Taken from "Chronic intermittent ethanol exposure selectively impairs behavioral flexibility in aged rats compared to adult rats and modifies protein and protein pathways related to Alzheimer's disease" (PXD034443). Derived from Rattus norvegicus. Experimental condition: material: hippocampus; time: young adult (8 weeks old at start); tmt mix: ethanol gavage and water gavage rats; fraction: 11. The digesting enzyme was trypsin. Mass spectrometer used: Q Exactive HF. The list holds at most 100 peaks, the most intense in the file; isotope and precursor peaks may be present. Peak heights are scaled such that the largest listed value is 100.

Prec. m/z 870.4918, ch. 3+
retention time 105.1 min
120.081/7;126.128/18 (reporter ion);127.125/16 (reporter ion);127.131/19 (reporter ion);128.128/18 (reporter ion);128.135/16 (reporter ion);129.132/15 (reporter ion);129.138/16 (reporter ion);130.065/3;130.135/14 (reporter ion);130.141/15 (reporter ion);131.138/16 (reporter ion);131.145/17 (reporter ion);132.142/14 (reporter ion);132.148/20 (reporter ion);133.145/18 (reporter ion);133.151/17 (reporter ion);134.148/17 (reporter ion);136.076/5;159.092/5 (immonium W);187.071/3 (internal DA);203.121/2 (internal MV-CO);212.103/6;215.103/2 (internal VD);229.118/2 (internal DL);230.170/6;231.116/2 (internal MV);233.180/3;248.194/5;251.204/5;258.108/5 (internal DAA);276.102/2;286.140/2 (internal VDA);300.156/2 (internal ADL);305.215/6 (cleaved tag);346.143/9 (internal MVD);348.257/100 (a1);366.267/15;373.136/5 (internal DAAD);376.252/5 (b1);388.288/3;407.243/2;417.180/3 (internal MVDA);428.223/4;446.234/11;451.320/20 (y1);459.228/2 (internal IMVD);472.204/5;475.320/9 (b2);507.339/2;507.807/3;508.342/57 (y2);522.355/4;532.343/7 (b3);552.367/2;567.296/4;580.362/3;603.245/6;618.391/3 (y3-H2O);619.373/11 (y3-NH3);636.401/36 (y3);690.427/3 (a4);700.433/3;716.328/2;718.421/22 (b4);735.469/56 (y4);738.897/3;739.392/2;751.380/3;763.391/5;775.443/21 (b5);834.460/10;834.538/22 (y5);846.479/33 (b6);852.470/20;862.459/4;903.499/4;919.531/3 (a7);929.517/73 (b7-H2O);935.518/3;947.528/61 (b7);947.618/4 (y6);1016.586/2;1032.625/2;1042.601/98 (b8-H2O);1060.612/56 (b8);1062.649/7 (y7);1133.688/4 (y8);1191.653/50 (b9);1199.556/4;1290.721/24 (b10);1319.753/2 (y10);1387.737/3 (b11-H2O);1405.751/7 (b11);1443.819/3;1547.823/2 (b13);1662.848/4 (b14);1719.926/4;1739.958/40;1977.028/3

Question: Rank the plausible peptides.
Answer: [+304.2071]-AVGWGATIMVDAADLVVQGK[+304.2071]
Certainty: near certain, 99%
Alternatives: -

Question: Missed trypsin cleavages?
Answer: Missed sites: 0.

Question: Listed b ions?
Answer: b1, b2, b3, b4, b5, b6, b7, b8, b9, b10, b11, b13 and b14.

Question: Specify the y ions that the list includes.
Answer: y1, y2, y3, y4, y5, y6, y7, y8 and y10.